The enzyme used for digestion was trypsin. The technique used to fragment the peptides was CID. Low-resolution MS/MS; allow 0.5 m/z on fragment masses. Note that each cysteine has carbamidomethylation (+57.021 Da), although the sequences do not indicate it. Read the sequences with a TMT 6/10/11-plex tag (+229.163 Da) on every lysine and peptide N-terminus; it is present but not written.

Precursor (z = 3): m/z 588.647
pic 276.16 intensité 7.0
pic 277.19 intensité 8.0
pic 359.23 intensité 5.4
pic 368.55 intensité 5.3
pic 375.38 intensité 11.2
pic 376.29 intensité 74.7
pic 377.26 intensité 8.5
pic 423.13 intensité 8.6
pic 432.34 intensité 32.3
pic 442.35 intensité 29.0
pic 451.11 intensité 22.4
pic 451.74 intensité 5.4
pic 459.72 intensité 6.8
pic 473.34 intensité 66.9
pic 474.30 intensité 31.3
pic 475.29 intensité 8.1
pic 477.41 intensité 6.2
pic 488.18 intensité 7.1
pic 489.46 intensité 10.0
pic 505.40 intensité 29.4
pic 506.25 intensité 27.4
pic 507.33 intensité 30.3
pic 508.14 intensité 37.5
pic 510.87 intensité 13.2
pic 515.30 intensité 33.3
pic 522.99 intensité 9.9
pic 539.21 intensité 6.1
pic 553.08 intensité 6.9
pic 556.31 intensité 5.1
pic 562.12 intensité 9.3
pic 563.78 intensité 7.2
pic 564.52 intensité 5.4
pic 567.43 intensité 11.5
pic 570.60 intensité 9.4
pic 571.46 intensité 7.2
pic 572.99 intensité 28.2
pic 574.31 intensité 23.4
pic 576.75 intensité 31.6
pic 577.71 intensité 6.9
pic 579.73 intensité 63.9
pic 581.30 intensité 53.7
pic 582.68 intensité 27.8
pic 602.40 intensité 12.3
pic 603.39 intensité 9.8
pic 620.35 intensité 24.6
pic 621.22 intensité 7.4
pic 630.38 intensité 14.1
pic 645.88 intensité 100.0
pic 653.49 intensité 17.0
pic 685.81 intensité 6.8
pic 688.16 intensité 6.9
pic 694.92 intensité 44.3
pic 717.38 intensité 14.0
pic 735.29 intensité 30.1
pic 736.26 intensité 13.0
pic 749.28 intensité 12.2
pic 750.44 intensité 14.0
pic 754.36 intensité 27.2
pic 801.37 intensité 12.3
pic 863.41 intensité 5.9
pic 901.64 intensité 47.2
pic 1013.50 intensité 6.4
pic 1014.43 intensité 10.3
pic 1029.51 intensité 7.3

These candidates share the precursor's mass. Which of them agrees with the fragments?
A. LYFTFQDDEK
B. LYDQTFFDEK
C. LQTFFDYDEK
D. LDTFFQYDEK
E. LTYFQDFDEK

A, sequence LYFTFQDDEK.

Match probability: 99%
Assignments: 376.29: y1+, 901.64: b5+, 694.92: b9++, 515.30: b6++, 432.34: y5++, 735.29: y4+, 505.40: y2+, 442.35: b5-H2O++, 572.99: b7++, 582.68: p-H2O+++, 754.36: b4+, 620.35: y3+, 653.49: b3+, 717.38: y4-H2O+, 736.26: y4+ isotope, 602.40: y3-H2O+, 377.26: y1+ isotope, 621.22: y3+ isotope, 1029.51: b6+, 563.78: b7-H2O++, 685.81: b9-H2O++, 863.41: y5+, 556.31: y7++